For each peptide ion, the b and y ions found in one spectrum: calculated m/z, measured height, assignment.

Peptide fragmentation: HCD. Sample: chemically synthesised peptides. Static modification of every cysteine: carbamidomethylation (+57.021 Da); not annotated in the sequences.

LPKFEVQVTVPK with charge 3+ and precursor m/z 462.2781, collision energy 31
[
147.113 ... 200 y1
211.144 ... 30 b2
244.166 ... 999 y2
272.179 ... 20 y5^2
308.179 ... 20 b5^2
339.239 ... 20 b3
343.234 ... 100 y3
357.713 ... 30 b6^2
421.742 ... 30 b7^2
444.282 ... 190 y4
450.263 ... 30 y8^2
471.276 ... 10 b8^2
486.307 ... 20 b4
521.800 ... 20 b9^2
543.350 ... 210 y5
587.845 ... 80 y10^2
615.350 ... 150 b5
636.372 ... 250 y11^2
671.409 ... 110 y6
714.419 ... 110 b6
770.477 ... 20 y7
842.477 ... 60 b7
899.520 ... 30 y8
1046.588 ... 90 y9
]

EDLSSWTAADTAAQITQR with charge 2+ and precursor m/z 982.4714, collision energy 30
[
175.119 ... 110 y1
245.077 ... 230 b2
303.178 ... 110 y2
358.161 ... 160 b3
404.225 ... 460 y3
445.193 ... 100 b4
517.309 ... 260 y4
532.225 ... 70 b5
645.368 ... 260 y5
716.405 ... 370 y6
716.863 ... 30 y13^2
718.304 ... 80 b6
787.442 ... 280 y7
819.352 ... 50 b7
888.490 ... 420 y8
890.389 ... 40 b8
961.426 ... 30 b9
1003.517 ... 599 y9
1074.554 ... 879 y10
1076.453 ... 20 b10
1145.591 ... 849 y11
1177.501 ... 20 b11
1246.639 ... 999 y12
1432.718 ... 290 y13
1519.750 ... 180 y14
1606.782 ... 80 y15
]

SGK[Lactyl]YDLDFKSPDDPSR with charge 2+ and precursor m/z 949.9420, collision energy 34
[
145.061 ... 11 b2
175.119 ... 147 y1
262.151 ... 12 y2
345.177 ... 543 b3
359.204 ... 999 y3
474.231 ... 161 y4
508.240 ... 35 b4
623.267 ... 65 b5
686.310 ... 172 y6
696.326 ... 15 y12^2
736.351 ... 20 b6
773.342 ... 277 y7
777.857 ... 32 y13^2
851.378 ... 37 b7
901.437 ... 110 y8
998.447 ... 18 b8
1048.506 ... 180 y9
1163.533 ... 145 y10
1213.573 ... 53 b10
1276.617 ... 71 y11
1391.644 ... 105 y12
1554.707 ... 76 y13
]

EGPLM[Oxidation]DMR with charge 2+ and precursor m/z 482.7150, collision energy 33
[
175.119 ... 686 y1
187.071 ... 75 b2
284.124 ... 50 b3
306.159 ... 999 y2
341.157 ... 49 y5^2
389.683 ... 359 y6^2
418.194 ... 70 y7^2
421.186 ... 448 y3
568.222 ... 614 y4
681.306 ... 344 y5
778.359 ... 82 y6
835.380 ... 29 y7
]

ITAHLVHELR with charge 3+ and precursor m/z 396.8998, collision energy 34
[
175.119 ... 278 y1
209.126 ... 7 y3^2
212.121 ... 4 b4^2
215.139 ... 85 b2
277.656 ... 120 y4^2
288.203 ... 479 y2
327.190 ... 18 y5^2
383.732 ... 39 y6^2
386.727 ... 3 b7^2
417.246 ... 188 y3
423.235 ... 149 b4
452.262 ... 358 y7^2
487.780 ... 65 y8^2
536.319 ... 10 b5
538.304 ... 36 y9^2
554.305 ... 581 y4
653.373 ... 999 y5
766.457 ... 955 y6
903.516 ... 126 y7
974.553 ... 4 y8
]

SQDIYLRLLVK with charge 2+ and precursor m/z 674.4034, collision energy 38
[
147.113 ... 480 y1
216.098 ... 759 b2
246.181 ... 270 y2
331.125 ... 999 b3
359.265 ... 50 y3
438.732 ... 110 b7^2
444.209 ... 70 b4
452.803 ... 20 y7^2
472.349 ... 70 y4
495.274 ... 20 b8^2
509.345 ... 60 y8^2
566.858 ... 20 y9^2
607.272 ... 30 b5
628.450 ... 190 y5
630.887 ... 10 y10^2
741.535 ... 300 y6
876.457 ... 290 b7
904.598 ... 849 y7
989.541 ... 250 b8
1017.682 ... 400 y8
1102.625 ... 310 b9
1132.709 ... 779 y9
1201.694 ... 80 b10
]

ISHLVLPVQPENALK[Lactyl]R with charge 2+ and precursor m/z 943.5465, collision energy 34
[
175.119 ... 80 y1
201.123 ... 15 b2
338.182 ... 388 b3
375.235 ... 16 y2
451.266 ... 282 b4
550.335 ... 302 b5
663.419 ... 91 b6
673.399 ... 42 y5
899.495 ... 120 y7
1027.553 ... 39 y8
1126.621 ... 44 y9
1223.674 ... 999 y10
1336.758 ... 363 y11
1435.827 ... 244 y12
1548.911 ... 75 y13
]

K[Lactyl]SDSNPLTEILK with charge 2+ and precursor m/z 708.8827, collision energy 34
[
147.113 ... 231 y1
260.197 ... 209 y2
288.155 ... 330 b2
351.159 ... 21 b6^2
373.281 ... 145 y3
403.182 ... 316 b3
458.225 ... 22 b8^2
490.214 ... 101 b4
502.324 ... 122 y4
603.371 ... 234 y5
604.257 ... 152 b5
716.455 ... 72 y6
813.508 ... 999 y7
814.394 ... 29 b7
915.442 ... 28 b8
927.551 ... 200 y8
1014.583 ... 259 y9
1044.484 ... 36 b9
1129.610 ... 429 y10
1216.642 ... 533 y11
]

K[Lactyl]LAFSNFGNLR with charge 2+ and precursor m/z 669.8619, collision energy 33
[
175.119 ... 143 y1
288.203 ... 20 y2
310.176 ... 28 b5^2
314.207 ... 251 b2
385.245 ... 365 b3
459.267 ... 65 y4
469.243 ... 50 b8^2
606.336 ... 62 y5
619.345 ... 19 b5
720.379 ... 89 y6
807.411 ... 359 y7
954.479 ... 394 y8
1025.516 ... 999 y9
1138.600 ... 252 y10
]

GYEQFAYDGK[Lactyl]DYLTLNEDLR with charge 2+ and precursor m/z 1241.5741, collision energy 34
[
175.119 ... 234 y1
221.092 ... 60 b2
288.203 ... 999 y2
350.135 ... 56 b3
403.230 ... 77 y3
478.193 ... 24 b4
532.273 ... 62 y4
616.267 ... 36 b10^2
646.315 ... 191 y5
759.400 ... 172 y6
859.362 ... 43 b7
1213.063 ... 44 y19^2
]